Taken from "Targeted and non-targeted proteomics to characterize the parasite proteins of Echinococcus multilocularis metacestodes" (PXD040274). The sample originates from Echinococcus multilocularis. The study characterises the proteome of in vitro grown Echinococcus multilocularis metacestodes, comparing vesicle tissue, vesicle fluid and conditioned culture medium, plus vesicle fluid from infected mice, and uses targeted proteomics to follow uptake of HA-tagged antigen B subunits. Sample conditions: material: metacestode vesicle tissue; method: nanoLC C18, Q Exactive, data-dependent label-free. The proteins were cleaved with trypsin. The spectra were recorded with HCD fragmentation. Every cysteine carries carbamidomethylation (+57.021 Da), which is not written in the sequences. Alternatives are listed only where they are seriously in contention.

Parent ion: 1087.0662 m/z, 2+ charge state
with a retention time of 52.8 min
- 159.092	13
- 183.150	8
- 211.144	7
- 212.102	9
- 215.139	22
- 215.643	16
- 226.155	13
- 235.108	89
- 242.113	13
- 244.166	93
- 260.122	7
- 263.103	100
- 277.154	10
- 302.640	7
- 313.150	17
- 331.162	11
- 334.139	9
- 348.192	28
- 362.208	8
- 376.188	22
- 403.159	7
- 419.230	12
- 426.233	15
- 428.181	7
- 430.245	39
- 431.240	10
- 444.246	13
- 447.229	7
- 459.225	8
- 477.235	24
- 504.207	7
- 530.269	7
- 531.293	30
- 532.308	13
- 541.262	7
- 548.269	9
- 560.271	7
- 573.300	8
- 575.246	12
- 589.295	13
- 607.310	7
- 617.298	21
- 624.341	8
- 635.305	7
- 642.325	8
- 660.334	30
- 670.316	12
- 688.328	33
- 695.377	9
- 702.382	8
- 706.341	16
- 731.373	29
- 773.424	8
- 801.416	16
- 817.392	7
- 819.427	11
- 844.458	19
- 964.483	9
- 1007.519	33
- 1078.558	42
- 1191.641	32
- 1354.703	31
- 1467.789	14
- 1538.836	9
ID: DFITGTALYLAYLAETWPK (0.99)
Mods: none | Chemical formula: C105H153N21O29 | Precursor error: +1.6 ppm | Explained intensity: 76% | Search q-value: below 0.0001 | Source protein: mannose-1-phosphate guanylyltransferase (EmuJ_001172900, A0A068XTX0) | Protein positions: 227-245 | Protein's organism: Echinococcus multilocularis | Residues whose order the peaks leave open: D1-F2, G5-T6, P18-K19
Fragment matches:
| m/z | ion |
|---|---|
| 263.103 | b2+ |
| 244.166 | y2+ |
| 235.108 | a2+ |
| 1078.558 | y9+ |
| 430.245 | y3+ |
| 688.328 | b7-H2O+ |
| 1007.519 | y8+ |
| 1191.641 | y10+ |
| 1354.703 | y11+ |
| 531.293 | y4+ |
| 660.334 | y5+ |
| 731.373 | y6+ |
| 348.192 | a3+ |
| 477.235 | b4+ |
| 215.139 | IT internal |
| 376.188 | b3+ |
| 617.298 | b6-H2O+ |
| 844.458 | y7+ |
| 706.341 | b7+ |
| 801.416 | b8-H2O+ |
| 1467.789 | y12+ |
| 226.155 | y2-H2O+ |
| 159.092 | Imm-W |
| 419.230 | FITG internal |
| 331.162 | TGTA internal |
| 819.427 | b8+ |
| 277.154 | LY internal |
| 1538.836 | y13+ |
| 964.483 | b9-H2O+ |
| 362.208 | FIT internal |
| 459.225 | b4-H2O+ |
| 642.325 | y5-H2O+ |
| 607.310 | a6+ |
| 635.305 | b6+ |